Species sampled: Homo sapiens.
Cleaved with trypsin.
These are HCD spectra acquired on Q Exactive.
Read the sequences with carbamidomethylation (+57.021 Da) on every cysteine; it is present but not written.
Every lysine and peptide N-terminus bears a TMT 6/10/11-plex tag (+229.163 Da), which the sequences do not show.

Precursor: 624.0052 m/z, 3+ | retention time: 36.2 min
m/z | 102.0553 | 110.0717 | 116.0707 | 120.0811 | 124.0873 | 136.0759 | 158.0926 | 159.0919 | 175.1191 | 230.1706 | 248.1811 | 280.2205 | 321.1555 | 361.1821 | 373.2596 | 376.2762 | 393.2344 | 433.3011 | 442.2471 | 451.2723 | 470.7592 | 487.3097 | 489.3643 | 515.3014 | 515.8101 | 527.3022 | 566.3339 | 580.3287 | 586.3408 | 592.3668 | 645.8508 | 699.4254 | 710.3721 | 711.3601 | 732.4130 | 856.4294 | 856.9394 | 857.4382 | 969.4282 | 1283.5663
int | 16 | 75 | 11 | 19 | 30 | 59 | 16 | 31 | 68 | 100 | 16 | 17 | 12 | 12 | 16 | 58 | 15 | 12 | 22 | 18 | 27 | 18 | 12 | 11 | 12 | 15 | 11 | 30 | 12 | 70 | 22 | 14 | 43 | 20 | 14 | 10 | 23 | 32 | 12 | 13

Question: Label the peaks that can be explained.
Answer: [(102.06, "immonium E"), (136.08, "immonium Y"), (158.09, "y1-NH3"), (159.09, "immonium W"), (175.12, "y1"), (230.17, "tag ion"), (321.16, "y2-NH3"), (451.27, "y3"), (515.81, "b4++"), (580.33, "b5++"), (645.85, "b6++"), (710.37, "b7++"), (711.36, "y5"), (969.43, "y7"), (1283.57, "y9")]

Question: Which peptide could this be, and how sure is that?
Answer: KWQEEMELYR [99%]

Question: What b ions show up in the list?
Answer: b4, b5, b6 and b7.